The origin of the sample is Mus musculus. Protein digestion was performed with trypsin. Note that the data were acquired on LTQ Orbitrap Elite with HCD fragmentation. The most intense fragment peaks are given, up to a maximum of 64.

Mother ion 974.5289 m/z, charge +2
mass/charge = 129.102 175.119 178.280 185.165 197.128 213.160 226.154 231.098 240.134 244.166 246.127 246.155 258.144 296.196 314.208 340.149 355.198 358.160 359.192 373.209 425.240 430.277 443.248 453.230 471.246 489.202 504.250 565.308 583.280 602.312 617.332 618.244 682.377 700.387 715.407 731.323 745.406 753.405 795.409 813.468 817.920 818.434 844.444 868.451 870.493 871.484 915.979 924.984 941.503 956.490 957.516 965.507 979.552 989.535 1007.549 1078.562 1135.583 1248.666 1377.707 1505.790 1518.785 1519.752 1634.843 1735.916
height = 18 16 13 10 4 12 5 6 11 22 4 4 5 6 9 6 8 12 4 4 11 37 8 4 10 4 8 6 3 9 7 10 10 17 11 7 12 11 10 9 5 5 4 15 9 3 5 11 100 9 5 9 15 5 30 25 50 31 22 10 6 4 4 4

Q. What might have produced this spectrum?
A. VLTEKELGHPEIGDAIAR, 99%

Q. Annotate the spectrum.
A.
175.119	y1
246.155	y2
430.277	y4
715.407	y7
844.444	y8
941.503	y9
1078.562	y10
1135.583	y11
1248.666	y12
1377.707	y13
1505.790	y14
753.405	y14(2+)
1634.843	y15
817.920	y15(2+)
868.451	y16(2+)
924.984	y17(2+)
213.160	b2
314.208	b3
443.248	b4
700.387	b6
813.468	b7
870.493	b8
1007.549	b9
617.332	b11(2+)
1518.785	b14
795.409	b15(2+)
915.979	y17-H2O(2+)
296.196	b3-H2O
425.240	b4-H2O
682.377	b6-H2O
989.535	b9-H2O
185.165	a2
979.552	a9
231.098	int(TE)
240.134	int(EK-H2O)
258.144	int(EK)
359.192	int(TEK)

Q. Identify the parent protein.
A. Farnesyl pyrophosphate synthase (Fdps, Q920E5), residues 27 to 44.

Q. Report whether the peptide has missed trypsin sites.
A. Missed cleavage count: 1; located after K5.

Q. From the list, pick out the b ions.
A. b2, b3, b4, b6, b7, b8, b9, b11, b14 and b15.

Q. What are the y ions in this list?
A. y1, y2, y4, y7, y8, y9, y10, y11, y12, y13, y14, y15, y16 and y17.